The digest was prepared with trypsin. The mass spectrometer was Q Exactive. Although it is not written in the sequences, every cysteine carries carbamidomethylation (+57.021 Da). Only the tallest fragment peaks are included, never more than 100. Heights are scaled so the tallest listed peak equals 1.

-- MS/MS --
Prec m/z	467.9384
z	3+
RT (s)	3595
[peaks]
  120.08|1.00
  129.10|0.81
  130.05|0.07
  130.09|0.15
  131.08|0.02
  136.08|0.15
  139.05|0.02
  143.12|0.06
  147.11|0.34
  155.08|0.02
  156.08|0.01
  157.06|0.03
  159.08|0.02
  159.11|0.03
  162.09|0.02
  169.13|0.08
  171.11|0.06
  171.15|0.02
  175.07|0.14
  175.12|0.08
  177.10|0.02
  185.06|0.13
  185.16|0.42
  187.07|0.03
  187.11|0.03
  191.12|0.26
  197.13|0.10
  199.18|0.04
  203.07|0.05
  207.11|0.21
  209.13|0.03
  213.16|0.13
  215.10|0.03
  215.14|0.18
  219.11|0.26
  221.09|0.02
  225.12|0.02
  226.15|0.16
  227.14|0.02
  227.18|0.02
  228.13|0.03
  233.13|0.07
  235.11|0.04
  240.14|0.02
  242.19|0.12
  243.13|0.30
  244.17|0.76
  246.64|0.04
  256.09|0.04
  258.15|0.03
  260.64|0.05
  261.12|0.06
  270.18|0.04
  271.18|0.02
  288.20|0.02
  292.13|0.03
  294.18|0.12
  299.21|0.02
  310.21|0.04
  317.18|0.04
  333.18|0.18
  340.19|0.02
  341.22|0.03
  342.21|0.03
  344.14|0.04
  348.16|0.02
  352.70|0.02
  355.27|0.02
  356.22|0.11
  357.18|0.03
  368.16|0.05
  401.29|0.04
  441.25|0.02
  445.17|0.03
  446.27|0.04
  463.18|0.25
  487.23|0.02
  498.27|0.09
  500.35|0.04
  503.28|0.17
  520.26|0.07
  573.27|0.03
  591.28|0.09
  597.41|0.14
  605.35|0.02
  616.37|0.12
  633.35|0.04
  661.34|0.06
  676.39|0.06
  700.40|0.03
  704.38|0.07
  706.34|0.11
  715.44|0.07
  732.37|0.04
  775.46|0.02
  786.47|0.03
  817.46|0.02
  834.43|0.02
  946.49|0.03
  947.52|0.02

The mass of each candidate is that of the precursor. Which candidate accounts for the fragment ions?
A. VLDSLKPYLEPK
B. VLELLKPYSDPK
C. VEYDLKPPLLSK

B

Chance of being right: 99%
Peak identities: 129.10 is y1-H2O | 130.09 is y1-NH3 | 136.08 is imm Y | 147.11 is y1 | 185.16 is a2 | 213.16 is b2 | 215.10 is y4-NH3^2 | 226.15 is y2-H2O | 227.14 is y2-NH3 | 244.17 is y2 | 342.21 is b3 | 348.16 is int(PYS) | 355.27 is int(LLK) | 356.22 is int(LEL) | 463.18 is int(PYSD) | 591.28 is y5-H2O | 706.34 is y6 | 834.43 is y7 | 947.52 is y8
Probable co-eluting peptide: RHPELAVPVILR [z=3] - 175.12 is y1 | 288.20 is y2 | 401.29 is y3 | 500.35 is y4 | 520.26 is b4 | 597.41 is y5 | 633.35 is b5 | 704.38 is b6